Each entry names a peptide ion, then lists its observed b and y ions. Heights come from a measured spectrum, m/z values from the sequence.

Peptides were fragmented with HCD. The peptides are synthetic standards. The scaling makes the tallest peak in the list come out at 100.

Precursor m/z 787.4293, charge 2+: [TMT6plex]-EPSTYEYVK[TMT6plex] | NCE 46
359.213 <100> [b1]
376.276 <63> [y1]
456.266 <11> [b2]
475.344 <26> [y2]
543.298 <13> [b3]
608.327 <2> [y8++]
638.407 <19> [y3]
644.345 <19> [b4]
767.450 <8> [y4]
807.409 <10> [b5]
930.513 <4> [y5]
936.451 <15> [b6]
1031.561 <2> [y6]
1099.515 <2> [b7]
1118.593 <1> [y7]
1215.646 <2> [y8]

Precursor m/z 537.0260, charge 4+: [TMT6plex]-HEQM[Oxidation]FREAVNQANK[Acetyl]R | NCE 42
175.119 <46> [y1]
184.118 <9> [b1++]
248.639 <8> [b2++]
312.669 <21> [b3++]
345.224 <29> [y2]
358.850 <1> [b6+++]
367.229 <48> [b1]
386.186 <8> [b4++]
401.864 <12> [b7+++]
425.543 <13> [b8+++]
459.267 <100> [y3]
496.272 <25> [b2]
496.580 <2> [b10+++]
530.305 <74> [y4]
537.771 <6> [b6++]
602.293 <29> [b7++]
614.331 <2> [y10++]
624.330 <28> [b3]
637.811 <47> [b8++]
658.363 <16> [y5]
687.345 <17> [b9++]
744.367 <14> [b10++]
771.366 <2> [b4]
772.406 <8> [y6]
808.396 <2> [b11++]
871.474 <1> [y7]

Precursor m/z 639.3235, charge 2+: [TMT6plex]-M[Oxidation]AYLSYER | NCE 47
175.119 <100> [y1]
304.162 <7> [y2]
377.206 <4> [b1]
448.243 <5> [b2]
467.225 <6> [y3]
554.257 <5> [y4]
611.306 <3> [b3]
667.341 <3> [y5]
724.390 <1> [b4]
830.404 <3> [y6]
901.441 <10> [y7]

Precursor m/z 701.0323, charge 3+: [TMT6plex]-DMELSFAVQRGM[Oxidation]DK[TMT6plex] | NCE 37
345.197 <59> [b1]
376.276 <100> [y1]
476.238 <20> [b2]
491.303 <32> [y2]
605.280 <57> [b3]
692.366 <5> [y10++]
703.869 <25> [b10++]
718.364 <34> [b4]
732.379 <5> [b11++]
748.908 <5> [y11++]
805.396 <66> [b5]
813.430 <2> [y12++]
863.411 <11> [b13++]
878.950 <5> [y13++]
952.465 <27> [b6]
1023.502 <48> [b7]
1122.570 <20> [b8]
1250.629 <7> [b9]
1725.814 <5> [b13]

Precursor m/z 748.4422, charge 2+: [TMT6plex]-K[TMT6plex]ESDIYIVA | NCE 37
189.123 <5> [y2]
459.768 <88> [b4++]
516.310 <49> [b5++]
587.428 <1> [b1]
597.842 <100> [b6++]
654.384 <24> [b7++]
703.918 <3> [b8++]
918.530 <7> [b4]
1031.614 <4> [b5]
1194.677 <6> [b6]
1307.761 <1> [b7]

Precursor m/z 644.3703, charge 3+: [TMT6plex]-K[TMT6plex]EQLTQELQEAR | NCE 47
175.119 <94> [y1]
246.156 <100> [y2]
294.218 <12> [b1++]
358.739 <62> [b2++]
375.199 <11> [y3]
422.768 <82> [b3++]
479.310 <28> [b4++]
503.257 <11> [y4]
529.834 <34> [b5++]
587.428 <10> [b1]
593.863 <28> [b6++]
616.341 <27> [y5]
658.385 <20> [b7++]
716.471 <9> [b2]
745.384 <8> [y6]
844.529 <8> [b3]
873.442 <7> [y7]
957.613 <5> [b4]
974.490 <9> [y8]
1058.661 <3> [b5]
1087.574 <4> [y9]
1215.633 <4> [y10]
1344.675 <3> [y11]

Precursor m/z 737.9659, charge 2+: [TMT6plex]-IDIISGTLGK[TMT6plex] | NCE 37
343.254 <23> [b1]
376.276 <14> [y1]
433.297 <30> [y2]
458.281 <100> [b2]
546.381 <12> [y3]
571.365 <35> [b3]
647.429 <6> [y4]
684.449 <20> [b4]
704.450 <15> [y5]
771.481 <7> [b5]
791.482 <28> [y6]
828.503 <4> [b6]
904.567 <13> [y7]
929.551 <6> [b7]
1017.651 <10> [y8]
1042.635 <3> [b8]
1099.656 <2> [b9]
1132.677 <9> [y9]

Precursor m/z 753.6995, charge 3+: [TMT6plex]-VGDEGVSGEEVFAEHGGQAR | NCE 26
313.162 <3> [y6++]
413.202 <2> [y8++]
486.736 <3> [y9++]
488.258 <5> [y5]
501.287 <2> [b3]
536.270 <2> [y10++]
600.791 <1> [y11++]
625.316 <5> [y6]
630.330 <1> [b4]
687.351 <2> [b5]
737.339 <1> [y14++]
754.359 <100> [y7]
786.419 <6> [b6]
825.396 <5> [y8]
873.452 <2> [b7]
886.420 <1> [b15++]
930.473 <1> [b8]
972.465 <6> [y9]
1059.516 <2> [b9]
1071.533 <1> [y10]
1188.558 <4> [b10]
1287.627 <2> [b11]

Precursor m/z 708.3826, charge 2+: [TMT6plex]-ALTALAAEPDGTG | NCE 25
234.108 <1> [y3]
301.207 <1> [b1]
349.135 <1> [y4]
414.291 <2> [b2]
446.188 <78> [y5]
515.339 <2> [b3]
575.231 <4> [y6]
586.376 <7> [b4]
646.268 <1> [y7]
699.460 <12> [b5]
770.497 <25> [b6]
841.534 <25> [b7]
970.577 <100> [b8]
1182.657 <2> [b10]
1239.678 <1> [b11]

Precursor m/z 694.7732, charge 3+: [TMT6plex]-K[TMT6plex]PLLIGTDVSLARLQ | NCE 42
147.076 <12> [y1]
260.160 <8> [y2]
294.218 <28> [b1++]
342.744 <13> [b2++]
399.286 <100> [b3++]
416.262 <3> [y3]
455.828 <83> [b4++]
487.299 <9> [y4]
512.370 <20> [b5++]
540.881 <14> [b6++]
587.428 <38> [b1]
591.405 <4> [b7++]
600.383 <8> [y5]
648.918 <44> [b8++]
687.415 <23> [y6]
698.452 <9> [b9++]
741.968 <11> [b10++]
786.483 <45> [y7]
797.565 <13> [b3]
901.510 <12> [y8]
910.649 <12> [b4]
1002.558 <8> [y9]
1059.579 <36> [y10]
1172.663 <18> [y11]
1285.747 <6> [y12]
1296.829 <2> [b8]
1495.884 <12> [y14]

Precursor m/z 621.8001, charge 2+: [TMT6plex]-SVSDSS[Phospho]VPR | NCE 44
175.119 <51> [y1]
272.172 <49> [y2]
317.202 <40> [b1]
371.240 <9> [y3]
416.271 <24> [b2]
503.303 <18> [b3]
618.330 <100> [b4]

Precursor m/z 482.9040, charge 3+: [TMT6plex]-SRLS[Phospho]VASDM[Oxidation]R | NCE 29
175.119 <9> [y1]
237.155 <8> [b2++]
293.697 <4> [b3++]
322.154 <100> [y2]
377.197 <10> [b4++]
426.731 <2> [b5++]
437.181 <2> [y3]
462.249 <52> [b6++]
524.213 <8> [y4]
563.279 <97> [b8++]
595.250 <10> [y5]
636.796 <1> [b9++]
694.319 <6> [y6]